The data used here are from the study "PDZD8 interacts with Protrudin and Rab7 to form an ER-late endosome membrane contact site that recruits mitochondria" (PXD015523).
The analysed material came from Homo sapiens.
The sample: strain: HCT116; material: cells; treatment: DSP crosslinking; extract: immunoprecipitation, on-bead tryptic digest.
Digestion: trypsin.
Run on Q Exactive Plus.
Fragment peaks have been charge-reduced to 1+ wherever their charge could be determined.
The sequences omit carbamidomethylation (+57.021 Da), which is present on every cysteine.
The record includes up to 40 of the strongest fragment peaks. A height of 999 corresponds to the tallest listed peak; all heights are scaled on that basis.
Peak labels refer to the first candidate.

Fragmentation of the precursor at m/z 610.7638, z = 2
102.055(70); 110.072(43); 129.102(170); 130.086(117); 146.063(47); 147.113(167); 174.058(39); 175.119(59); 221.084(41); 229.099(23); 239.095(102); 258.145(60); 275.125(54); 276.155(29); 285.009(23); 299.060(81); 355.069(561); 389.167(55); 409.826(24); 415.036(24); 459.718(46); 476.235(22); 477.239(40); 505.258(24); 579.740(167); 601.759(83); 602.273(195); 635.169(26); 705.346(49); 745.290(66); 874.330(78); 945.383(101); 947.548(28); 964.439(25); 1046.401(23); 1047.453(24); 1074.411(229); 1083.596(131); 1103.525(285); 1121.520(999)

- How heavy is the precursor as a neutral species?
  That works out to 1219.513 Da: (m/z − 1.00728) × 2.

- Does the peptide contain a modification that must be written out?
  Yes, list acetylation on the N-terminus.

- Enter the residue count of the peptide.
  Length: 10 residues.

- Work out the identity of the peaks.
  102.06	immonium E
129.10	y1-18
130.09	y1-17
146.06	a1
147.11	y1
174.06	b1
258.15	y2-18
276.16	y2
459.72	y8(2+)
476.24	y4
601.76	precursor-18(2+)
745.29	b6
874.33	b7
945.38	b8
1047.45	y9
1074.41	b9

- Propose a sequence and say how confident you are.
  [Acetyl]-MEGNRDEAEK (0.99)

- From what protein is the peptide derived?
  DnaJ homolog subfamily B member 14 (DNAJB14, Q8TBM8), residues 1 to 10.

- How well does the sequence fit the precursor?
  The calculated m/z is 610.7642, so the error is -0.7 ppm.

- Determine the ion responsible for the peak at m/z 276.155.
  Identity of m/z 276.155: y2 - the last 2 residues (EK), charge 1+.